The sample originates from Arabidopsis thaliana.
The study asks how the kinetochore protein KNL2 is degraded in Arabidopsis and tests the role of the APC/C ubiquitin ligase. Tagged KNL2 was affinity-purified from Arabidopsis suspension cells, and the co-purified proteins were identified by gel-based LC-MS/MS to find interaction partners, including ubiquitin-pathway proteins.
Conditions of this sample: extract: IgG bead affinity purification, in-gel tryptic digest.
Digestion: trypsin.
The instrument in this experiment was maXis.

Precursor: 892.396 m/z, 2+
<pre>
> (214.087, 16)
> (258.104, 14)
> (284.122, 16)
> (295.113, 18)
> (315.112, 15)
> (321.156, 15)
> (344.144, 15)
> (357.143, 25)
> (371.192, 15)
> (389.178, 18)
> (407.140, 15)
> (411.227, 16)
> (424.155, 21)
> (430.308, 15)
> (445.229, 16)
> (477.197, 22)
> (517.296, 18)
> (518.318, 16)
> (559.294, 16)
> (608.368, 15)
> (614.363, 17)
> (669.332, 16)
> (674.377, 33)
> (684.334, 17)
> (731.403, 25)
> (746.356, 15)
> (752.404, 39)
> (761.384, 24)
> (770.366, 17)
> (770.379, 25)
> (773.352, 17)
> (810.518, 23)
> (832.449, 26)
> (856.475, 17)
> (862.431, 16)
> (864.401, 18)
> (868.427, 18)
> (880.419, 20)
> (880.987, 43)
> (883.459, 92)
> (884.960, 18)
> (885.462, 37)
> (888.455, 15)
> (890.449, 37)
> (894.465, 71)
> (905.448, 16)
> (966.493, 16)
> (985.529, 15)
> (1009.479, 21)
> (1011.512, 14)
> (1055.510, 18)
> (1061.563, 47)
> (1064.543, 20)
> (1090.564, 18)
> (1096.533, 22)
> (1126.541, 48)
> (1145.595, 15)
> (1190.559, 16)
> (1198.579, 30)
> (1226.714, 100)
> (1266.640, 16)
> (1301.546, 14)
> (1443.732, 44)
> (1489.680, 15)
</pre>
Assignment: FM[Oxidation]EYADQMM[Oxidation]GLFLR
Probability correct: 0.85
Competing matches: none
Formula: C79H118N18O23S3
Explained intensity: 16%
Bond coverage: 6 of 13
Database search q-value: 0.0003
Protein match: Importin subunit beta-1 (KPNB1, Q9FJD4)
Residues: 600-613
Taxon: Arabidopsis thaliana
Residues whose order the peaks leave open: F1-M2, Y4-A5, M9-R14
Peak annotations: {"y7": 883.46, "y9": 1126.54, "y6": 752.40, "b3": 424.16, "b2": 295.11, "y12": 1489.68, "y8": 1011.51}